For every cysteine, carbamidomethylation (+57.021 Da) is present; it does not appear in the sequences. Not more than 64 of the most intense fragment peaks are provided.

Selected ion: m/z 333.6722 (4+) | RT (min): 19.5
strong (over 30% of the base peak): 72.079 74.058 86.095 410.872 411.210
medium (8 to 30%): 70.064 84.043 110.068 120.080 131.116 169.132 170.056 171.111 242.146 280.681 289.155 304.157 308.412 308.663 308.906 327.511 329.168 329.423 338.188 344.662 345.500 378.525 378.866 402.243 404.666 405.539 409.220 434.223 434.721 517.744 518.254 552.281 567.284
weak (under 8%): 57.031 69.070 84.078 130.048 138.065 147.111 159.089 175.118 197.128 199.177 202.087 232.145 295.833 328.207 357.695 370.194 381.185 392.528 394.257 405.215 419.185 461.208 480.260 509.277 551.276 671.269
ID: TPVLLHDHDER (prob. 0.99)
Calculated monoisotopic mass: 1330.6630 Da | Precursor mass error: -2.4 ppm | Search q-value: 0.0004 | From protein: Aminoacylase-1 (ACY1, Q03154)
Peak identities: imm(P) at 70.064, imm(V) at 72.079, a1 at 74.058, imm(E-18) at 84.043, imm(L/I) at 86.095, imm(H) at 110.068, a2 at 171.111, y1 at 175.118, y2 at 304.157, prec-18(4+) at 329.168, y8(3+) at 345.500, y9(3+) at 378.525, y6(2+) at 404.666, y10(3+) at 410.872, y10(3+) 13C at 411.210, y3 at 419.185, y7(2+) at 461.208, y8(2+) at 517.744, y9(2+) at 567.284, y5 at 671.269

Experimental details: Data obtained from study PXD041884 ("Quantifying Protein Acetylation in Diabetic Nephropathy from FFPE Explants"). Taxon: Homo sapiens. Experimental condition: material: kidney explant tissue (formalin-fixed paraffin-embedded); clinical group: non-diabetic control. Protein digestion was performed with trypsin. Setup: 6550 iFunnel Q-TOF LC/MS, CID.